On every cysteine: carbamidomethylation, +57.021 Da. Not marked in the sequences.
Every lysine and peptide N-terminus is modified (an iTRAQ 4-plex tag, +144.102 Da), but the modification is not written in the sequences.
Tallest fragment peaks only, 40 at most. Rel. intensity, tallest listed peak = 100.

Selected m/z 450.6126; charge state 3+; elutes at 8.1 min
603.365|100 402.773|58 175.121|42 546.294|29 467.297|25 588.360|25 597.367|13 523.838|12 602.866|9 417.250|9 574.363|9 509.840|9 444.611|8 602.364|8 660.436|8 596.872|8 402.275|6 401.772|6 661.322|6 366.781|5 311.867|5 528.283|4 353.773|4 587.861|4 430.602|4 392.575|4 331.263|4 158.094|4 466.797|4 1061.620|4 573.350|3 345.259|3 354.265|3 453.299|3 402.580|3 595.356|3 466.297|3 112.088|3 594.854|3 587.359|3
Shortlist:
- KKDELER [good, 90%]
Modified residues: only the fixed ones
Chemical formula: C50[13C]9H104N15[15N]3O17
Calculated monoisotopic mass: 1348.8040 Da
Precursor mass error: +8.9 ppm
Share of listed intensity explained: 49%
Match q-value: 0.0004
Species: Homo sapiens
Stretches of unproven order: K1-K2
Assigned peaks:
| m/z | ion |
|---|---|
| 175.121 | y1 +R |
| 417.250 | y3 +LE |
| 546.294 | y4 +E |
| 661.322 | y5 +D |
| 345.259 | b2++ +KK |
| 402.773 | b3++ +D |
| 467.297 | b4++ +E |
| 523.838 | b5++ +L |
| 588.360 | b6++ +E |
| 158.094 | y1-NH3 |
| 528.283 | y4-H2O |
| 444.611 | parent-H2O+++ |
| 112.088 | imm(R-NH3) |

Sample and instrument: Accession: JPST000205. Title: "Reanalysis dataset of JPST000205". The sample was sourced from Homo sapiens. Recorded for this sample: strain: HCT116; material: cells; health: colorectal cancer; itraq mix: metastatic clone (116, 117) vs non-metastatic parent clone (114, 115). The digesting enzyme was trypsin. The instrument was LTQ Orbitrap Velos.